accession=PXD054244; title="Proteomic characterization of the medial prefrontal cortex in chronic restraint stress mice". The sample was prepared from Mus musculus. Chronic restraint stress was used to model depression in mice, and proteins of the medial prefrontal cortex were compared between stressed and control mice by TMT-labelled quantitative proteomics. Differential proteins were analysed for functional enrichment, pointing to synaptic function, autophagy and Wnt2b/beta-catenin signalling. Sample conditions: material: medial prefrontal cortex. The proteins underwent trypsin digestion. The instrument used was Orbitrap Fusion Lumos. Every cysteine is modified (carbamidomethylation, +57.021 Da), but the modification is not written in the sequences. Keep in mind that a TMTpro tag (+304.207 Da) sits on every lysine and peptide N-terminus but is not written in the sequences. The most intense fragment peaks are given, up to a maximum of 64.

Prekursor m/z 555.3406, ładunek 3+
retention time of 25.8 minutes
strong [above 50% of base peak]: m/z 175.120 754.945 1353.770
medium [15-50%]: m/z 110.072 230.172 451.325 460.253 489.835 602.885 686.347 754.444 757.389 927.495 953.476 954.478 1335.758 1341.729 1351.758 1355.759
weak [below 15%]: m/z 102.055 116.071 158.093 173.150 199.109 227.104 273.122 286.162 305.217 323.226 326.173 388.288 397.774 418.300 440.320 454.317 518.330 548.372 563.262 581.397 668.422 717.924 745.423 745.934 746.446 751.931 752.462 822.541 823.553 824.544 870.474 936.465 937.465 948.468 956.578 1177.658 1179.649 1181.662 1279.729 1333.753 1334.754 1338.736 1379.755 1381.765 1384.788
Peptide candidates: {"KGLAPEVADR": 0.99}
Modified residues: only the fixed ones; Theoretical neutral mass: 1662.9914 Da; Precursor error: +5.1 ppm; Intensity explained: 30%; Cleavages seen: 6 of 9; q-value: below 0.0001; Measured neutral mass: 1663.000 Da; Residues the ladder does not order: P5-E6, V7-D9
Annotation: y1 = 175.120, y4 = 460.253, y6 = 686.347, b4++ = 489.835, y9 = 927.495, b6++ = 602.885, y7 = 757.389, y1-NH3 = 158.093, whole tag = 305.217, b3++ = 454.317, int. PEV = 326.173, b2++ = 397.774, y2-NH3 = 273.122, y8 = 870.474, immonium E = 102.055